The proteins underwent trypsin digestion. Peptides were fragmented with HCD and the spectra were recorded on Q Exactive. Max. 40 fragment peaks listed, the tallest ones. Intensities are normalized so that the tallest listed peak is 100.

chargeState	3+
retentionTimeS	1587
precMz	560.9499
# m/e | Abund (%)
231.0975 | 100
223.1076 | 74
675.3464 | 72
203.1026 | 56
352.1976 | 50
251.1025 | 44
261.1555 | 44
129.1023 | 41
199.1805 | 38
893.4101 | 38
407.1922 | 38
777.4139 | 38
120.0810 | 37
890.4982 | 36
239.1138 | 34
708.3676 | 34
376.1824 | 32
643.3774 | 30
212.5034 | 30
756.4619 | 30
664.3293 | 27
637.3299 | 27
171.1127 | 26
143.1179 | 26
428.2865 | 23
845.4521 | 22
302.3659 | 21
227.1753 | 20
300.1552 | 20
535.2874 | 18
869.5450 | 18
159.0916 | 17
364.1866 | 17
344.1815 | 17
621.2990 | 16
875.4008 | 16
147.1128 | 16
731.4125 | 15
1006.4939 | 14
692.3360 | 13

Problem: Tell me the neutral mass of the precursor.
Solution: Mass (neutral) 1679.828 Da, computed as (m/z − 1.00728) × 3.

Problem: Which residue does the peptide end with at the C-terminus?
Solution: K = lysine.

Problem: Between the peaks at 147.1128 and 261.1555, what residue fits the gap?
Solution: The observed gap, 114.0427, agrees with the residue mass of asparagine (N), 114.0429.

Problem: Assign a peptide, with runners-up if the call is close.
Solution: THIPDGAGSGIIWDNK
How sure: 99%
Other possibilities: none close

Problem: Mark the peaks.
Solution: y1-H2O = 129.1023 | y1 = 147.1128 | immonium W = 159.0916 | b2 = 239.1138 | y2 = 261.1555 | b3 = 352.1976 | y3 = 376.1824 | b6 = 621.2990 | y5 = 675.3464 | b7 = 692.3360 | y7 = 845.4521 | b10-H2O = 875.4008 | b10 = 893.4101 | b11 = 1006.4939

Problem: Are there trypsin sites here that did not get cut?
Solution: No, none.

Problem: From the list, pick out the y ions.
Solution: y1, y2, y3, y5 and y7.